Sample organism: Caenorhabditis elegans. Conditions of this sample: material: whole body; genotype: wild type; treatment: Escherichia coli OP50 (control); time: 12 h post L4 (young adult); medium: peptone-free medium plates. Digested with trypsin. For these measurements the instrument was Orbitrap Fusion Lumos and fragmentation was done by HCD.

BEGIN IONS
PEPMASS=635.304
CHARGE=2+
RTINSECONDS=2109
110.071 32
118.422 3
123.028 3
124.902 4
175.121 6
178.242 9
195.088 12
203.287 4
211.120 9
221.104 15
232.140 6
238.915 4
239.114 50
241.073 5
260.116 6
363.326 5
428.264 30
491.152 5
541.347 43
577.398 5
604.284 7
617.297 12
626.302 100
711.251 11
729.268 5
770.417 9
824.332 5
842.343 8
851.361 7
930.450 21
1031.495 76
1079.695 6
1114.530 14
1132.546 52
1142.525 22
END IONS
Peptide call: HTTC(cam)NDLPVGR
P(correct): 0.99
Other contenders: n/a
Theoretical neutral mass: 1268.5932 Da; Bonds covered: 8 of 10; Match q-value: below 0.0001; Stretches of unproven order: N5-D6, P8-V9
Annotated peaks: {"626.302": "parent-H2O++", "1031.495": "y9", "1132.546": "y10", "239.114": "b2", "541.347": "y5", "110.071": "immonium H", "428.264": "y4", "930.450": "y8", "221.104": "b2-H2O", "1114.530": "y10-H2O", "711.251": "b6-H2O", "211.120": "a2", "770.417": "y7", "842.343": "b7", "175.121": "y1", "232.140": "y2", "729.268": "b6", "824.332": "b7-H2O"}